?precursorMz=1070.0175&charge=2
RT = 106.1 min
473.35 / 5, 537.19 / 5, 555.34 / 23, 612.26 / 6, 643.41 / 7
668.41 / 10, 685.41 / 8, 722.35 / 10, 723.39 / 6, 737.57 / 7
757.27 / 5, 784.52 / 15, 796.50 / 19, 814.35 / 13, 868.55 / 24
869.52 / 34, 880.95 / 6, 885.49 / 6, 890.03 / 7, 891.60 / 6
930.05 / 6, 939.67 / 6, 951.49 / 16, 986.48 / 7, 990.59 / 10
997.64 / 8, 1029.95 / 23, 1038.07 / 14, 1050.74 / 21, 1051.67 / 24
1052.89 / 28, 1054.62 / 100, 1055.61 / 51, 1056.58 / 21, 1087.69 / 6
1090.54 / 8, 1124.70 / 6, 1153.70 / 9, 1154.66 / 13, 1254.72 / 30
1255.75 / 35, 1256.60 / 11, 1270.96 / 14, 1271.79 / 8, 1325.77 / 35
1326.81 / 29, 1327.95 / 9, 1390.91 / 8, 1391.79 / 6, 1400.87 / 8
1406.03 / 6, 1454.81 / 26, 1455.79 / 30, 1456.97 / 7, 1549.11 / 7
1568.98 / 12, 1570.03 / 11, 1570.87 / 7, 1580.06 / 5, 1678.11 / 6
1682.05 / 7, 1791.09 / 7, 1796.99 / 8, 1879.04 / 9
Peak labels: 555.34 -> b(5)-NH3, 668.41 -> b(6)-NH3, 685.41 -> b(6), 722.35 -> y(6), 723.39 -> y(6) isotope, 784.52 -> y(14)^2+, 796.50 -> b(7)-H2O, 868.55 -> b(8)-NH3, 869.52 -> y(7), 885.49 -> b(8), 986.48 -> b(9), 997.64 -> y(8), 1054.62 -> y(9), 1055.61 -> y(9) isotope, 1124.70 -> b(11)-H2O, 1153.70 -> y(10), 1254.72 -> y(11), 1325.77 -> y(12), 1326.81 -> y(12) isotope, 1400.87 -> b(13)-NH3, 1454.81 -> y(13), 1678.11 -> b(15), 1791.09 -> y(16)-H2O
First choice: QSDQLLEATVGQFM[+15.9949]IEADK (99%)
Mods: oxidation on M14; Formula: C91H147N23O34S; Precursor mass error: +0.1 ppm; Intensity explained: 51%; Cleavages seen: 10 of 18; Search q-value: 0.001; Source protein: Cyclic di-AMP receptor B (darB, O31698); Residues: 5-23; Taxon: Bacillus subtilis; Peptide ends: one end was not made by the enzyme; Order not fixed by the main ion series: Q1-L5, M14-I15, E16-K19

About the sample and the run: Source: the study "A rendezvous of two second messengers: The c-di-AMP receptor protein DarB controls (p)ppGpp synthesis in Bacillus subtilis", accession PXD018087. The biological material was derived from Bacillus subtilis subsp. subtilis str. 168. Experimental condition: strain: 168; material: affinity pull-down eluate; extract: SDS-PAGE gel band, in-gel trypsin digest. The proteins underwent trypsin digestion. Fragmentation was done with CID. Low-resolution MS/MS; allow 0.5 m/z on fragment masses.